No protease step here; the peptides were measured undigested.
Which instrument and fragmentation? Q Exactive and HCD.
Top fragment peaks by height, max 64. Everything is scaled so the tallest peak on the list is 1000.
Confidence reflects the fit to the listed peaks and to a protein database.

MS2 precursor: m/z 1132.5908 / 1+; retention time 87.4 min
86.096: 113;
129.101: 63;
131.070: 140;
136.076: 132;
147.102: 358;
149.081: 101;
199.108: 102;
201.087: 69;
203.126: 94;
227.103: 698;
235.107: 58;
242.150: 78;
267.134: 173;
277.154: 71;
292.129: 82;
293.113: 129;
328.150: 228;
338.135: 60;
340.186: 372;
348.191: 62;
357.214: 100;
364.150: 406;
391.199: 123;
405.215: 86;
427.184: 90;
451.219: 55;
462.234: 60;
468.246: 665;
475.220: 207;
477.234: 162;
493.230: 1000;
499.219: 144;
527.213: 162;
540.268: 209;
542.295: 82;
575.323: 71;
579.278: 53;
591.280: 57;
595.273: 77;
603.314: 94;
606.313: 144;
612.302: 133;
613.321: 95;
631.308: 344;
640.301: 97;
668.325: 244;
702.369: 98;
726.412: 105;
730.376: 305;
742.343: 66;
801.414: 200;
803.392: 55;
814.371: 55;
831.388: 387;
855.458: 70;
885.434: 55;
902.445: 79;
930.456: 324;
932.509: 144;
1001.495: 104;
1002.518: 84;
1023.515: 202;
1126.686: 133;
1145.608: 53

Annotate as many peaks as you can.
932.51	y8
201.09	b2
427.18	b4
540.27	b5
668.33	b6
831.39	b7
930.46	b8
1001.50	b9
803.39	a7
86.10	immonium L/I
136.08	immonium Y

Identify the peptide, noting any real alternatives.
AEPELQYVAL 99%
Probable second peptide in the scan: YEAYLPETF (1+, m/z 1132.52): y2 267.13, b2 293.11, b3 364.15, y4 493.23, b4 527.21, y5 606.31, b5 640.30